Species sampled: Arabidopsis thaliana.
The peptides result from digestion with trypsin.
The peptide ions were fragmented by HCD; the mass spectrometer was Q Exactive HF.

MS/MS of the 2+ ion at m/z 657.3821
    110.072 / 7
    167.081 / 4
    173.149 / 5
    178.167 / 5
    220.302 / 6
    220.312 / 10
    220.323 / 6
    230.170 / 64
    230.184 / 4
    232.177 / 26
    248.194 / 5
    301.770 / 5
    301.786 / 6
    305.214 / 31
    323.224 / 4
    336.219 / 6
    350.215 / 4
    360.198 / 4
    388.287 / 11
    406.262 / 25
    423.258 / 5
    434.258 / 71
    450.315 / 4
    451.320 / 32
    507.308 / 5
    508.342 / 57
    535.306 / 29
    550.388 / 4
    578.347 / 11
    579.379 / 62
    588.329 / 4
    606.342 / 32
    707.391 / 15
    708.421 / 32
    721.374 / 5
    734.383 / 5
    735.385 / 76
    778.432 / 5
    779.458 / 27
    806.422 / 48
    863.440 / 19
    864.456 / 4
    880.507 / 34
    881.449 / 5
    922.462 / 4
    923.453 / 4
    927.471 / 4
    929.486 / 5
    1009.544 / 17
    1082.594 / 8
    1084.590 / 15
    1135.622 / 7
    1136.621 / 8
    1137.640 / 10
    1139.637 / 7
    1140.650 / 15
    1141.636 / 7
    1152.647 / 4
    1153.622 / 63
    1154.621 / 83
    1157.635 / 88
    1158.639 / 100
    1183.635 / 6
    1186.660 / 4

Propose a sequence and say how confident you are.
[+304.2071]-ETAEAGK[+304.2071], probability 0.99

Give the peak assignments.
whole tag (305.214) | a1 (406.262) | b1 (434.258) | y1 (451.320) | a2 (507.308) | y2 (508.342) | b2 (535.306) | a3 (578.347) | y3 (579.379) | b3-18 (588.329) | b3 (606.342) | a4 (707.391) | y4 (708.421) | b4 (735.385) | a5 (778.432) | y5 (779.458) | b5 (806.422) | b6 (863.440) | y6 (880.507)